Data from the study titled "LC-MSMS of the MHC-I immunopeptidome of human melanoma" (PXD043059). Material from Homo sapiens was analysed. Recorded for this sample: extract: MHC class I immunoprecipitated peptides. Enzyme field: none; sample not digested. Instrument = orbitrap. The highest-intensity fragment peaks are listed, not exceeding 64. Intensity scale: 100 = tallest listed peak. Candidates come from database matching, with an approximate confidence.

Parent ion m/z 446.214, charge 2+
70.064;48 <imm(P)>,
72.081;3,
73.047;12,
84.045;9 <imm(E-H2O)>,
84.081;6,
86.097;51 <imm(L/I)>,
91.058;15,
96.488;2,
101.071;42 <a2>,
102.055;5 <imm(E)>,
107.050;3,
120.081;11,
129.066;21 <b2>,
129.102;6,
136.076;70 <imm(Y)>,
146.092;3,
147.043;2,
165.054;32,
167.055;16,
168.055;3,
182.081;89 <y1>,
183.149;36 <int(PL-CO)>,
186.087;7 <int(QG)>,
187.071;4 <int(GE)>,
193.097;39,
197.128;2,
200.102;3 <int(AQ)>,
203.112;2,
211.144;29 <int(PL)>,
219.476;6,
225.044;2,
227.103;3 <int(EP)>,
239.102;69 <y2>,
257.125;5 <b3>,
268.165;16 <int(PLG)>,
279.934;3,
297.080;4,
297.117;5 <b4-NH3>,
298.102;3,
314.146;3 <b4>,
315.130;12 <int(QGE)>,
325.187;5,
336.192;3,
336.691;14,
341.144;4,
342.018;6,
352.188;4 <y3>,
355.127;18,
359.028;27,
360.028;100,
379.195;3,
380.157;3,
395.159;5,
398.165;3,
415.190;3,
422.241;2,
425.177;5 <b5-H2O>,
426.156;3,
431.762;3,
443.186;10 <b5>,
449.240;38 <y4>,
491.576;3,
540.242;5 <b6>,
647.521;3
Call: GAQGEPLGY
Reliability: near certain, 99%
Theoretical neutral mass: 890.4134 Da
Intensity explained: 61%
Bond coverage: 7 of 8
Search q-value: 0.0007
Organism: Homo sapiens
Measured neutral mass: 890.413 Da
Residues whose order the peaks leave open: G1-A2